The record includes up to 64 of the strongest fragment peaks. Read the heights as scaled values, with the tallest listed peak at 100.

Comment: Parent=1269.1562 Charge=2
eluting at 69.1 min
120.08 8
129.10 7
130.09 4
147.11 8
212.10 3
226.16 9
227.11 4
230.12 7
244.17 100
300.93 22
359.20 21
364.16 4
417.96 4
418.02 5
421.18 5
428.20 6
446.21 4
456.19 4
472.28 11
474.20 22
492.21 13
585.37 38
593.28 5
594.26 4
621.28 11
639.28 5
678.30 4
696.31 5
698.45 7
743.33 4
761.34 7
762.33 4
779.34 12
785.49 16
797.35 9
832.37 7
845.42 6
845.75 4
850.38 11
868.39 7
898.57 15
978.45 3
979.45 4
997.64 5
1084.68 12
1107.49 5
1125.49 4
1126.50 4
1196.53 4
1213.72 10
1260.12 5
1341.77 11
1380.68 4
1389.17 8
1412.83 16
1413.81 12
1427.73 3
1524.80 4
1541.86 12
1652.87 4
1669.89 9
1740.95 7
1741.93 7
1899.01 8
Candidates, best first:
1. AGTFDFGTAQEAQESVLSILIDPK (99%)
Chemical formula: C113H177N27O39 | Calculated monoisotopic mass: 2536.2697 Da | Precursor mass error: +11.1 ppm | Neutral mass: 2536.298 Da | Stretches of unproven order: A1-T3, F4-D5
What each peak is: 120.08 Imm-F, 129.10 y1-H2O, 130.09 y1-NH3, 147.11 y1, 212.10 b3-H2O, 226.16 y2-H2O, 230.12 b3, 244.17 y2, 359.20 y3, 364.16 int. TFD, 421.18 int. GTFD, 472.28 y4, 474.20 b5-H2O, 492.21 b5, 585.37 y5, 621.28 b6-H2O, 639.28 b6, 678.30 b7-H2O, 696.31 b7, 698.45 y6, 779.34 b8-H2O, 785.49 y7, 797.35 b8, 850.38 b9-H2O, 868.39 b9, 898.57 y8, 978.45 b10-H2O, 979.45 b10-H2O M+1, 997.64 y9, 1084.68 y10, 1107.49 b11-H2O, 1125.49 b11, 1126.50 b11 M+1, 1196.53 b12, 1213.72 y11, 1341.77 y12, 1412.83 y13, 1541.86 y14, 1740.95 y16, 1899.01 y18

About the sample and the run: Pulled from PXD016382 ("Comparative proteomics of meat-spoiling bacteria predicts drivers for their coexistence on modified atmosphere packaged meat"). Enzyme used for proteolysis: trypsin. Tandem mass spectra were obtained on Q Exactive HF-X by means of HCD fragmentation.